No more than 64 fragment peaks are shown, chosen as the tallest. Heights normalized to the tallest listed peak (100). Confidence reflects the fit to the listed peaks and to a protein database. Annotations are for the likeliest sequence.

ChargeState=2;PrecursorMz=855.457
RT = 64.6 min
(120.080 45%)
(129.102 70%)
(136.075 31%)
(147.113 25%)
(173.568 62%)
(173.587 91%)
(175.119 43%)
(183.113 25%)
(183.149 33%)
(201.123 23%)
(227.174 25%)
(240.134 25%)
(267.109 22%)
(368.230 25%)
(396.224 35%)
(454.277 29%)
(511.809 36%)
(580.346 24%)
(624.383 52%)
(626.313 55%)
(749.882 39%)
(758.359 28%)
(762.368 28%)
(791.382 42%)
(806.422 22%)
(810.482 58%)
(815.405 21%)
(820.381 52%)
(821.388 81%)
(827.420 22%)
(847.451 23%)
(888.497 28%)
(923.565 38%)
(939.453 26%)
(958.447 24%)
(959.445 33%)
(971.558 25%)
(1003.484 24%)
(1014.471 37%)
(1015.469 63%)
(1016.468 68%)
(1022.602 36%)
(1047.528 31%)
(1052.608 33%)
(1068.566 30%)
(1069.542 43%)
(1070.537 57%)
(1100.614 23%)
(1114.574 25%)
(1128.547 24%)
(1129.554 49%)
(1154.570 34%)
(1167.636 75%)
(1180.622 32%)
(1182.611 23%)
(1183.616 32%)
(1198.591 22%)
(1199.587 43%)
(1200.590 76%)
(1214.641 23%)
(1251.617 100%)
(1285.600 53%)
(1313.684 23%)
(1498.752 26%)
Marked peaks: 129.102 = y1-H2O | 147.113 = y1 | 201.123 = a2 | 454.277 = y4 | 624.383 = y6 | 810.482 = y8 | 923.565 = y9 | 1052.608 = y10 | 1167.636 = y11
Plausible peptides:
  IDSNLDELSVGLGHLK 0.85
Modifications: none
Monoisotopic mass: 1708.8996 Da
Bond coverage: 7 of 15
From protein: Synaptosomal-associated protein 29 (Snap29, Q9ERB0)
Position in protein: 204-219
Organism: Mus musculus

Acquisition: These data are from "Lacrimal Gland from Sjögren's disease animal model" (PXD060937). Sampled organism(s): Mus musculus. Conditions of this sample: material: lacrimal gland; strain: NOR/LtJ (NOD-derived); health: Sjögren's disease model (dry eye); time: 38 weeks of age; extract: urea lysate, S-Trap tryptic digest. Proteins were proteolysed with trypsin. The fragmentation method was HCD, and the measurements were made on Orbitrap Fusion ETD.